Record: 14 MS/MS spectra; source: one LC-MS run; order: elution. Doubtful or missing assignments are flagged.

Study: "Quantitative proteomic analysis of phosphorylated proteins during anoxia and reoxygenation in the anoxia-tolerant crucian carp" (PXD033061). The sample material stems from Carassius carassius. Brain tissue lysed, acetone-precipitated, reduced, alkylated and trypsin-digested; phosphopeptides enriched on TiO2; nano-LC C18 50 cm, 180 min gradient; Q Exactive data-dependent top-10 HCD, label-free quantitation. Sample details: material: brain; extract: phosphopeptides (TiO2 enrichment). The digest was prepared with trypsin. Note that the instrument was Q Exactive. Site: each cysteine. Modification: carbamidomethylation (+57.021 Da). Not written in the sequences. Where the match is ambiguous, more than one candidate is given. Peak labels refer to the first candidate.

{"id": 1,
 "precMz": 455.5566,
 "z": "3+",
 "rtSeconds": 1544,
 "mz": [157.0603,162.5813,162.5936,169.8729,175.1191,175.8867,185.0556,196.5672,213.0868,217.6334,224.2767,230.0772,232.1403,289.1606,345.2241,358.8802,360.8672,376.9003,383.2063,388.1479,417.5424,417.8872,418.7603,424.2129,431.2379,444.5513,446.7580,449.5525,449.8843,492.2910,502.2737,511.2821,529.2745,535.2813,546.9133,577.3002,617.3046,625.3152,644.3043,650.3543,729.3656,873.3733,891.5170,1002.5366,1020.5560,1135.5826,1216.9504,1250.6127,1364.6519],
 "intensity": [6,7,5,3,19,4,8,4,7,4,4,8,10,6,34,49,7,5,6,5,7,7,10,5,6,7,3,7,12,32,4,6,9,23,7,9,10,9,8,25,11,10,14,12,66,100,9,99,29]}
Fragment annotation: y1 175.12, y2 232.14, y3 345.22, y4 492.29, y7 891.52, y8 1020.56, y9 1135.58, y10²⁺ 625.32, b2 230.08, b7 873.37, y8-H2O 1002.54, y8-NH3²⁺ 502.27, prec-H2O³⁺ 449.55, prec-NH3³⁺ 449.88, prec 1364.65, int. ERDK 529.27
Proposed sequence: N[Deamidated]NDERDKFLGR, moderate, 80% or NN[Deamidated]DERDKFLGR, very weak, 15%
Observed mass: 1363.648 Da

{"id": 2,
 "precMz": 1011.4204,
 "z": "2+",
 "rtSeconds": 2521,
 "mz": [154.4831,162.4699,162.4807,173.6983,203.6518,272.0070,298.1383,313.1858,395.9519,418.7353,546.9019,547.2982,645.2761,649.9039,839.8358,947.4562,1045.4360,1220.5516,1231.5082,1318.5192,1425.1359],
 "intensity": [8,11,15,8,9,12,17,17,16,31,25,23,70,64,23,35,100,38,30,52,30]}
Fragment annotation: y5 645.28, y9 1045.44, y11 1231.51, y12 1318.52, y3-H3PO4 313.19, y5-H3PO4 547.30, y9-H3PO4 947.46, y12-H3PO4 1220.55, b3-H2O 298.14
Proposed sequence: DSLSDSVSGEPSTDPHS[Phospho]PK, strong, 90%
Chemical formula: C79H125N22O38P; Error: -0.0 ppm; Matched intensity: 60%; Observed mass: 2020.826 Da

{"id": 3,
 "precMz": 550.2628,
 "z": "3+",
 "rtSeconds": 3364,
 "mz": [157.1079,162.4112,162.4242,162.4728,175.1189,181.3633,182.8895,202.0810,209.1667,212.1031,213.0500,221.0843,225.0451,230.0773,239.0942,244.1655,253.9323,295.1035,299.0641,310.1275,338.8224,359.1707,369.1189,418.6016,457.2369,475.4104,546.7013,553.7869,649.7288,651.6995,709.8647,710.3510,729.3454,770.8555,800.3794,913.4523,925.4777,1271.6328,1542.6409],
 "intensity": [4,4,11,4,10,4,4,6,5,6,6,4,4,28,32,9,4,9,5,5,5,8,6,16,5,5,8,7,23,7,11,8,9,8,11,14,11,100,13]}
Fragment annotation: y1 175.12, y5 729.35, y6 800.38, y7²⁺ 457.24, y10 1271.63, b2 230.08, y1-H2O 157.11, b2-NH3 213.05, a2 202.08, int. PN 212.10, int. NFP 359.17
Proposed sequence: DNFPNFLACKHER selected as M+1, very strong, 99%
Chemical formula: C72H106N22O21S; Matched intensity: 44%; Observed mass: 1647.767 Da (M+1 peak)

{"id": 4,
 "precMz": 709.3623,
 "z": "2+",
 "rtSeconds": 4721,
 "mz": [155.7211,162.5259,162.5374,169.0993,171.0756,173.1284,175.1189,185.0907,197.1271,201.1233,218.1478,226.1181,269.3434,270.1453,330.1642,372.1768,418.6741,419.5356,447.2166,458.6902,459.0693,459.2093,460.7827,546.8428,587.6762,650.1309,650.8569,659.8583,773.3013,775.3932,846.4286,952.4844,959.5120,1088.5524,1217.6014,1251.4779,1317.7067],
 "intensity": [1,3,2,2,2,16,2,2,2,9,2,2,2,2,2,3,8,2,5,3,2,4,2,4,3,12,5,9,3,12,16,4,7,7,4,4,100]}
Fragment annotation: y2 218.15, y4 447.22, y7 775.39, y8 846.43, y9 959.51, y10 1088.55, y11 1217.60, b2 201.12, b3 330.16, b4 459.21, a2 173.13, int. IEE 372.18
Proposed sequence: SIEELANTLNN[Deamidated]AK, weak, 50% or SIEELANTLN[Deamidated]NAK, weak, 45%
Observed mass: 1416.710 Da

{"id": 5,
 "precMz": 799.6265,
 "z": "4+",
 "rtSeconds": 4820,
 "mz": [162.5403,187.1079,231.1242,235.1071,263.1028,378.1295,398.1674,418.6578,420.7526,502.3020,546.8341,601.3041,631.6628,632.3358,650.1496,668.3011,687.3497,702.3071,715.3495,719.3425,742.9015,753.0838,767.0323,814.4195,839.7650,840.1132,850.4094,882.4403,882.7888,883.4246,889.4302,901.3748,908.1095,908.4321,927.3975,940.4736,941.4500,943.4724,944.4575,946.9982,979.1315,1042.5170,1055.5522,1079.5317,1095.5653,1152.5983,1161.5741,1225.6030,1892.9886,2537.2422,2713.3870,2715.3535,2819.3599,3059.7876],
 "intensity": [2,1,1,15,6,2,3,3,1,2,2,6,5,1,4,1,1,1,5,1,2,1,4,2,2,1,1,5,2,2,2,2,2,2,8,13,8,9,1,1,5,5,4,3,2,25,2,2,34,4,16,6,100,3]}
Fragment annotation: y5 601.30, y6 715.35, y7 814.42, y8 943.47, y9 1042.52, b2 263.10, b3 378.13, y10-H2O 1152.60, a2 235.11, int. DPGQ 398.17
Proposed sequence: DFDPGQDTYQ[Deamidated]HPPADGLGLKVEVNPQSNR, weak, 40% or DFDPGQ[Deamidated]DTYQHPPADGLGLKVEVNPQSNR, very weak, 35% or DFDPGQDTYQHPPADGLGLKVEVNPQSNR selected as M+1, very weak, 15%
Observed mass: 3194.477 Da

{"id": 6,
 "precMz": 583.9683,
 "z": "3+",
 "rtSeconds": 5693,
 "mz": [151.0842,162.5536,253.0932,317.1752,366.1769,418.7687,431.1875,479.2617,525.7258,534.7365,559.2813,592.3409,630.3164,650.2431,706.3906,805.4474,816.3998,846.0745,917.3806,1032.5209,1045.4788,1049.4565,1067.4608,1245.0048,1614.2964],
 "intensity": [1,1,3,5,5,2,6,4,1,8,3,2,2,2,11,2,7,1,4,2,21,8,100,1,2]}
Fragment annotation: y4 431.19, y5 559.28, y6 630.32, y7 816.40, b2 253.09, b3 366.18, b4 479.26, b5 592.34, b6 706.39, b7 805.45
Proposed sequence: DHLILNVEWAKPSNN, very strong, 99%
Chemical formula: C78H120N22O24; Error: -0.9 ppm; Matched intensity: 22%; Observed mass: 1748.883 Da

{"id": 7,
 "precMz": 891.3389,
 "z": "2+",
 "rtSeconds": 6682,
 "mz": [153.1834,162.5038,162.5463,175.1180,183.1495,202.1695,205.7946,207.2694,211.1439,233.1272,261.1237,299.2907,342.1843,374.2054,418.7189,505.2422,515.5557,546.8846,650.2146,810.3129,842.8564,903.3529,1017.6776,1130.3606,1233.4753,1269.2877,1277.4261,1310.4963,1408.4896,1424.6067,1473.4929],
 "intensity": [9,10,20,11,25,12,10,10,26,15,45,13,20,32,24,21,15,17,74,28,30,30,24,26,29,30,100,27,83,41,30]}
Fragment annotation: y9 1130.36, y10 1277.43, y11 1408.49, b2 261.12, b3 374.21, b4 505.24, y8-H3PO4 903.35, y11-H3PO4 1310.50, a2 233.13, int. PL-CO 183.15, int. PL 211.14, int. PLM 342.18
Proposed sequence: YPLMFEDEENGRDS[Phospho], strong, 90%
Chemical formula: C72H105N18O31PS; Error: -1.1 ppm; Matched intensity: 51%; Observed mass: 1780.663 Da

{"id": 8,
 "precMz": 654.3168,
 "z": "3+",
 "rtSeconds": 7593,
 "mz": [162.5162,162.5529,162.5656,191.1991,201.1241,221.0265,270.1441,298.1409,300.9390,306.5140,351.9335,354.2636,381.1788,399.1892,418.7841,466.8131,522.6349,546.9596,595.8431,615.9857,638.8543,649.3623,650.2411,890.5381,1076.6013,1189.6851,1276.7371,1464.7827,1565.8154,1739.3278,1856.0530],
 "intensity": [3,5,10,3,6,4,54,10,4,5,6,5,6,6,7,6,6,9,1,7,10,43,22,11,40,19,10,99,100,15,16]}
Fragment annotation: y5 649.36, y7 890.54, y9 1076.60, y10 1189.69, y11 1276.74, y11²⁺ 638.85, y13 1464.78, y14 1565.82, b3-H3PO4 298.14, b4-H3PO4 399.19, int. SL 201.12
Proposed sequence: DS[Phospho]LTGMSLGELKPELYK, moderate, 70% or DSLT[Phospho]GMSLGELKPELYK, very weak, 15%
Observed mass: 1959.929 Da

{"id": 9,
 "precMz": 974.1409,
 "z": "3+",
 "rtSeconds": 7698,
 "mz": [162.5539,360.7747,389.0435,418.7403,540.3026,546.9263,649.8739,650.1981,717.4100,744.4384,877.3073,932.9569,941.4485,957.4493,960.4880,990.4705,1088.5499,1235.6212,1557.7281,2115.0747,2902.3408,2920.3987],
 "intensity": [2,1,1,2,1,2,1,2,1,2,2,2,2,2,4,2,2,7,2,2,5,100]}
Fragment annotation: y6 717.41, y8 960.49, y9 1088.55, y10 1235.62, y16²⁺ 932.96, y17²⁺ 990.47, b15 1557.73, prec 2920.40
Proposed sequence: DALREAAVDN[Deamidated]GSDELKFQQDLMNIAR, strong, 90%
Chemical formula: C122H198N36O45S; Error: -0.8 ppm; Matched intensity: 82%; Observed mass: 2919.401 Da

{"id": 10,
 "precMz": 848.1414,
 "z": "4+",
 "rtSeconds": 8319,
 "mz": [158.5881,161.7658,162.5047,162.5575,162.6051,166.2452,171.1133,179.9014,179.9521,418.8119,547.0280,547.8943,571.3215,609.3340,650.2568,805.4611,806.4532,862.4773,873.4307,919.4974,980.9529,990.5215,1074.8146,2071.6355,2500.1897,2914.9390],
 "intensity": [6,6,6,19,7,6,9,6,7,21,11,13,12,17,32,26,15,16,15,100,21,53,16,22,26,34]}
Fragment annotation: y5 609.33, y7 805.46, y8 862.48, y9 919.50, int. GI 171.11
Proposed sequence: ILNNGHS[Phospho]FQVDFTDDNNSSTLAGGPVTGIYR, very weak, 20% or ILNNGHSFQVDFTDDNNSS[Phospho]TLAGGPVTGIYR, very weak, 15% or ILNNGHSFQVDFTDDNNS[Phospho]STLAGGPVTGIYR, very weak, 15% or ILNNGHSFQVDFT[Phospho]DDNNSSTLAGGPVTGIYR, very weak, 5%
Observed mass: 3388.536 Da

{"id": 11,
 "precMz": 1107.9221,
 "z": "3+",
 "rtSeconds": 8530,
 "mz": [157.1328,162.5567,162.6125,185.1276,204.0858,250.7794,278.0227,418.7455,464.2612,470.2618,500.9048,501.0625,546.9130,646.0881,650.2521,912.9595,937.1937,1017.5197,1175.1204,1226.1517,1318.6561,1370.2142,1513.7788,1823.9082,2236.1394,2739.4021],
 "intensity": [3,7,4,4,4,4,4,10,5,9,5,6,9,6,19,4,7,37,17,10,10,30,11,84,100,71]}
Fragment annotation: y13 1318.66, y18 1823.91, y20²⁺ 1017.52, y22 2236.14, y23²⁺ 1175.12, y27 2739.40, y27²⁺ 1370.21, b2 185.13, b5 470.26, a2 157.13
Proposed sequence: AIIGDISTTTITTPLPPPVDNSWLSAGAGGSRR, strong, 90%
Chemical formula: C145H237N41O48; Error: +2.4 ppm; Matched intensity: 76%; Observed mass: 3320.744 Da

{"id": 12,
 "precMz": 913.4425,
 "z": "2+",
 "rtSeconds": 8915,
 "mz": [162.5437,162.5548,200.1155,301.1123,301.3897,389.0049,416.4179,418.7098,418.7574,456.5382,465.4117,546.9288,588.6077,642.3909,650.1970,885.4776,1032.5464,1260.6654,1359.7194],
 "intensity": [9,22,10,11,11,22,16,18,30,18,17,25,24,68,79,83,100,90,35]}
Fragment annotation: y6 642.39, y9 885.48, y10 1032.55, y12 1260.67, y13 1359.72
Proposed sequence: TT[Phospho]PSVDLFGADLPAVSR, moderate, 65% or T[Phospho]TPSVDLFGADLPAVSR, very weak, 15% or TTPS[Phospho]VDLFGADLPAVSR, very weak, 10%
Observed mass: 1824.870 Da

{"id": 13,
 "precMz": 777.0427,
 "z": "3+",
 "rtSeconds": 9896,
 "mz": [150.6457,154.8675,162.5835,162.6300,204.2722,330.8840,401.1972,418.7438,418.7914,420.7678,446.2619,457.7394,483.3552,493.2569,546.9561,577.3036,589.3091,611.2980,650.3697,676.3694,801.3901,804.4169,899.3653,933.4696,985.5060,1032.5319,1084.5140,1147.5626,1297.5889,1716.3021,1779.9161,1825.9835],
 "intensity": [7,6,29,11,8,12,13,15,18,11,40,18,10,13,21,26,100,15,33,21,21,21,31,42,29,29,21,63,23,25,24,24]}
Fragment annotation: y4 446.26, y5 577.30, y6 676.37, y7 804.42, y8 933.47, y9 1032.53, y10 1147.56, b7 899.37, b11 1297.59, b5-H3PO4 589.31, b7-H3PO4 801.39, b7-H3PO4²⁺ 401.20, b8-H3PO4²⁺ 457.74, b9-H3PO4 985.51, b9-H3PO4²⁺ 493.26
Proposed sequence: SRYS[Phospho]IPDLAVDVEQVMGLEK, weak, 60% or S[Phospho]RYSIPDLAVDVEQVMGLEK, weak, 40%
Observed mass: 2328.106 Da

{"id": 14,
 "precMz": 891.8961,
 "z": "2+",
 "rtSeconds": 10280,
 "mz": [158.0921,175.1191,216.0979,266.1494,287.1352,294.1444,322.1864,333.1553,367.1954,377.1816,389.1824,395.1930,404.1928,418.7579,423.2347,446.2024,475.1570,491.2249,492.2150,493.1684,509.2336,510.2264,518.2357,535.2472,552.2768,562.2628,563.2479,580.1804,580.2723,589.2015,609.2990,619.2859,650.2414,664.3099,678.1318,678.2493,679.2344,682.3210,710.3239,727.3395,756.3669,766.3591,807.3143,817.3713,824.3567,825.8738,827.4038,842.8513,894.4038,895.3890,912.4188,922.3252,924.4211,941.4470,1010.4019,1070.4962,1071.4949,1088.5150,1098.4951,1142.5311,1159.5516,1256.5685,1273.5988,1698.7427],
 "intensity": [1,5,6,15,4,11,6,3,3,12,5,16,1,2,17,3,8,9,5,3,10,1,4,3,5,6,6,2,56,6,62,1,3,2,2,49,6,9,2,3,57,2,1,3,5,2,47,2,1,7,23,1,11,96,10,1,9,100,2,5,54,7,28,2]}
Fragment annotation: y1 175.12, y2 322.19, y3 423.23, y4 552.28, y5 609.30, y6 756.37, y7 827.40, y8 941.45, y9 1088.52, y10 1159.55, y11 1273.60, b2 216.10, y1-NH3 158.09, y4-NH3 535.25, y8-NH3 924.42, y9-H2O 1070.50, y9-NH3 1071.49, y10-NH3 1142.53, y11-NH3 1256.57, b4-NH3 493.17, b6-NH3 678.25, b9-NH3 1010.40, int. NAF 333.16, int. AFNA 404.19
Proposed sequence: QSLT[Phospho]NAFNAFGETFR, moderate, 70% or QS[Phospho]LTNAFNAFGETFR, very weak, 25%
Observed mass: 1781.778 Da